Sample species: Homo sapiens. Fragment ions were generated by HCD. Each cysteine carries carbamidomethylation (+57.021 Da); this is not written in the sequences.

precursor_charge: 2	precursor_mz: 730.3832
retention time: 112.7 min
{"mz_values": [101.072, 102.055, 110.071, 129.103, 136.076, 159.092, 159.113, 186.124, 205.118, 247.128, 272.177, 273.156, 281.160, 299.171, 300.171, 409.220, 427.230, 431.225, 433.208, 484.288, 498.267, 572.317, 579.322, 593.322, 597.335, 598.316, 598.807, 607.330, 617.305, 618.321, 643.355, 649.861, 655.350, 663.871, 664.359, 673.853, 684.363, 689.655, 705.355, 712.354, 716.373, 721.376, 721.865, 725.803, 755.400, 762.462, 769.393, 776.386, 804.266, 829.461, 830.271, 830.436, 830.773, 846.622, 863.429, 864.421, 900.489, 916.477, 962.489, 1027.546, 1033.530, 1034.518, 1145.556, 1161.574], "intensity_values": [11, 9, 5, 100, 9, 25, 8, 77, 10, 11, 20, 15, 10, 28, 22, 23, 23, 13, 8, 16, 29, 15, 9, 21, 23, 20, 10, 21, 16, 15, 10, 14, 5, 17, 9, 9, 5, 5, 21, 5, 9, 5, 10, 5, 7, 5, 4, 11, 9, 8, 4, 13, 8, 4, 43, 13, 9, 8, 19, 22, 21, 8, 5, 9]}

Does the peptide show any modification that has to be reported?
Yes. Mods: acetylation on the N-terminus.

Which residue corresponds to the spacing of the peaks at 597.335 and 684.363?
The match is serine (S): gap 87.028, residue mass 87.032.

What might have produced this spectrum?
(+42.01)-AGKQAVSASGKWLD
Probability correct: 99%

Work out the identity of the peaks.
101.07 (immonium Q), 159.09 (immonium W), 186.12 (int. GK), 247.13 (y2), 272.18 (int. WL-CO), 273.16 (int. SGK), 281.16 (b3-H2O), 299.17 (b3), 300.17 (int. WL), 409.22 (b4-H2O), 427.23 (b4), 433.21 (y3), 498.27 (b5), 579.32 (b6-H2O), 597.34 (b6), 598.32 (b12-H2O++), 598.81 (b12-NH3++), 607.33 (b12++), 618.32 (y5), 655.35 (b13-NH3++), 663.87 (b13++), 673.85 (y13++), 684.36 (b7), 705.36 (y6), 721.38 (precursor-H2O++), 721.87 (precursor-NH3++), 755.40 (b8), 776.39 (y7), 863.43 (y8), 962.49 (y9), 1027.55 (b11), 1033.53 (y10), 1161.57 (y11)

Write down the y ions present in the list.
y2, y3, y5, y6, y7, y8, y9, y10, y11 and y13.

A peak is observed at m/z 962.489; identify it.
The signal at m/z 962.489 is annotated y9: the last 9 residues (VSASGKWLD), charge 1+.

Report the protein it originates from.
Cytochrome b-c1 complex subunit 7 (UQCRB, P14927), residues 2 to 15.

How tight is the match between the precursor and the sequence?
Expected m/z 730.3806; deviation +3.5 ppm.